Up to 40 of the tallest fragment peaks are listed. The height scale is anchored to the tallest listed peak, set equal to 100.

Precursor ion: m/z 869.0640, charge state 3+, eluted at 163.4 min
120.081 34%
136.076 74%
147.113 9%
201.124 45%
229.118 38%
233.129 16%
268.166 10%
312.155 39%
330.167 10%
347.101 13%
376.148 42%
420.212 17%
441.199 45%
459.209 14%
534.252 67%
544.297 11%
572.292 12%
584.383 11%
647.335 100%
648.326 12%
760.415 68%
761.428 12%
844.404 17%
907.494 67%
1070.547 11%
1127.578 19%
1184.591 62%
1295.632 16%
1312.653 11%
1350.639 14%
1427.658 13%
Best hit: DLTELGEC(cam)PYDQGGYFIINGSEK (prob. 99%)
Elemental formula: C114H169N27O41S; Calculated monoisotopic mass: 2604.1690 Da; Matched intensity: 92%; Backbone bonds with an ion: 15 of 22; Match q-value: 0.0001; Neutral mass: 2604.170 Da; Order taken from the database: D1-L2, G6-C8, P9-D11, G20-E22
Peak labels:
120.081 34% "immonium F"
136.076 74% "immonium Y"
147.113 9% "y1"
201.124 45% "a2"
229.118 38% "b2"
233.129 16% "?"
268.166 10% "?"
312.155 39% "b3-H2O"
330.167 10% "b3"
347.101 13% "internal GEC(cam)"
376.148 42% "internal PYD"
420.212 17% "y4"
441.199 45% "b4-H2O"
459.209 14% "b4"
534.252 67% "y5"
544.297 11% "a5"
572.292 12% "b5"
584.383 11% "?"
647.335 100% "y6"
648.326 12% "y12-NH3 2+"
760.415 68% "y7"
761.428 12% "?"
844.404 17% "y15 2+"
907.494 67% "y8"
1070.547 11% "y9"
1127.578 19% "y10"
1184.591 62% "y11"
1295.632 16% "y12-NH3"
1312.653 11% "y12"
1350.639 14% "?"
1427.658 13% "?"

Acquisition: Protein digestion was performed with trypsin. Run on Q Exactive.